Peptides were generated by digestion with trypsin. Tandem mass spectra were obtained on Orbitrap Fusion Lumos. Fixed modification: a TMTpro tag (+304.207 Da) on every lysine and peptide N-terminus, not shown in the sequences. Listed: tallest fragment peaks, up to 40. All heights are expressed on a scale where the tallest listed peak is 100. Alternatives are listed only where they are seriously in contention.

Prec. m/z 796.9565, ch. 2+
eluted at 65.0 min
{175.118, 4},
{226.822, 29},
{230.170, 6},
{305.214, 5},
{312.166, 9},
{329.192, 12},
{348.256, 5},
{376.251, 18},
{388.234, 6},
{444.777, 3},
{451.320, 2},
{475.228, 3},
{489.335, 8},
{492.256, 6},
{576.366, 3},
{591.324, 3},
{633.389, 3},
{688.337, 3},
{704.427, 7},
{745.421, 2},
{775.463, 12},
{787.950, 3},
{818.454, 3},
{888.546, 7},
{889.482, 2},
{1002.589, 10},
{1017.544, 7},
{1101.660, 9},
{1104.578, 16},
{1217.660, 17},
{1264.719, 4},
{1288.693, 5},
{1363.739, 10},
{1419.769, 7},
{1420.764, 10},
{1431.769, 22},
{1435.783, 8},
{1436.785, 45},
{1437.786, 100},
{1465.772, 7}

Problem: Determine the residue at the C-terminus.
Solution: Arginine, symbol R.

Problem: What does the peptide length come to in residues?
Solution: 13 residues in total.

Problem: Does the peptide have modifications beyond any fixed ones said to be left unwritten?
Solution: None to report.

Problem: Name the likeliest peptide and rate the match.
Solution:
- ALSGAALNVYPGR - 99%

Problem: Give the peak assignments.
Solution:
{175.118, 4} y1,
{226.822, 29} unknown,
{230.170, 6} unknown,
{305.214, 5} intact tag,
{312.166, 9} y3-NH3,
{329.192, 12} y3,
{348.256, 5} a1,
{376.251, 18} b1,
{388.234, 6} unknown,
{444.777, 3} unknown,
{451.320, 2} unknown,
{475.228, 3} y4-NH3,
{489.335, 8} b2,
{492.256, 6} y4,
{576.366, 3} b3,
{591.324, 3} y5,
{633.389, 3} b4,
{688.337, 3} y6-NH3,
{704.427, 7} b5,
{745.421, 2} unknown,
{775.463, 12} b6,
{787.950, 3} precursor-H2O²⁺,
{818.454, 3} y7,
{888.546, 7} b7,
{889.482, 2} y8,
{1002.589, 10} b8,
{1017.544, 7} y10,
{1101.660, 9} b9,
{1104.578, 16} y11,
{1217.660, 17} y12,
{1264.719, 4} b10,
{1288.693, 5} unknown,
{1363.739, 10} unknown,
{1419.769, 7} unknown,
{1420.764, 10} unknown,
{1431.769, 22} unknown,
{1435.783, 8} unknown,
{1436.785, 45} unknown,
{1437.786, 100} unknown,
{1465.772, 7} unknown

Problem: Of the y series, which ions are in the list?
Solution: y1, y3, y4, y5, y7, y8, y10, y11 and y12.